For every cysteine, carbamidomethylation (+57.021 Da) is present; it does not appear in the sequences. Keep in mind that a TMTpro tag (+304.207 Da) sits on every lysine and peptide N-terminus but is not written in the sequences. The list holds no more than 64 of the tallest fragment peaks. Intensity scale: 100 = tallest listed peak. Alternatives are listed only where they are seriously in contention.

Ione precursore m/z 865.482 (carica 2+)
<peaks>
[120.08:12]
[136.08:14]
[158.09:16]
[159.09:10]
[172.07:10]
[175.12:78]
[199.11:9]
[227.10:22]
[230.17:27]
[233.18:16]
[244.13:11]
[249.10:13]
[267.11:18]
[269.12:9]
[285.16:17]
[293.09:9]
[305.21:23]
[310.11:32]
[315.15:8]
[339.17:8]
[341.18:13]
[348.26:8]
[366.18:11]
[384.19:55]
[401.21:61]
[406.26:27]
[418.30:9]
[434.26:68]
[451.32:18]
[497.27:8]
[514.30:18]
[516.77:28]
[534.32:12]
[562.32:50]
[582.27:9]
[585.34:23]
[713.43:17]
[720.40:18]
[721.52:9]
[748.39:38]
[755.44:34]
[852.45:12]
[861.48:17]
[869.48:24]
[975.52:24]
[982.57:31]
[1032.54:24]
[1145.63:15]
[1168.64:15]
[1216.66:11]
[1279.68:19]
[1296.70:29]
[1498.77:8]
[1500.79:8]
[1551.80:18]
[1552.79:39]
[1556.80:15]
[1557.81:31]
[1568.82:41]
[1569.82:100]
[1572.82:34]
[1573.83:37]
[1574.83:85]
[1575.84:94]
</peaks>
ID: EQWLNGLALPER (confidence 0.99)
PTMs: only the fixed ones
Formula: C72[13C]7H125N19[15N]2O22
Explained intensity: 51%
Backbone bonds with an ion: 10 of 11
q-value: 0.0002
Protein's organism: Rattus norvegicus
Peak labels: y1 (175.12), b1 (434.26), y3 (401.21), y3-NH3 (384.19), b2 (562.32), b3 (748.39), y7 (755.44), y9 (982.57), y11 (1296.70), a1 (406.26), y8 (869.48), b5 (975.52), b6 (1032.54), cleaved tag (305.21), y5 (585.34), internal-PE (227.10), y11-NH3 (1279.68), a3 (720.40), y4 (514.30), b4 (861.48), internal-LNG (285.16), y1-NH3 (158.09), y10 (1168.64), b7 (1145.63), y8-NH3 (852.45), a2 (534.32), b8 (1216.66), immonium W (159.09), internal-NG (172.07), internal-PE-CO (199.11), y4-NH3 (497.27), internal-QW (315.15)

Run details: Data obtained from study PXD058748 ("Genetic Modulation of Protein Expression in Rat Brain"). The biological material was derived from Rattus norvegicus. Whole brain lysed in urea, Lys-C and trypsin digestion, 11-plex or 16-plex TMT labelling, offline basic reversed-phase fractionation, acidic LC-MS/MS on Orbitrap Fusion. Conditions of this sample: material: whole brain. The enzyme used for digestion was trypsin. The measurements used Orbitrap Fusion as the mass spectrometer and HCD for fragmentation.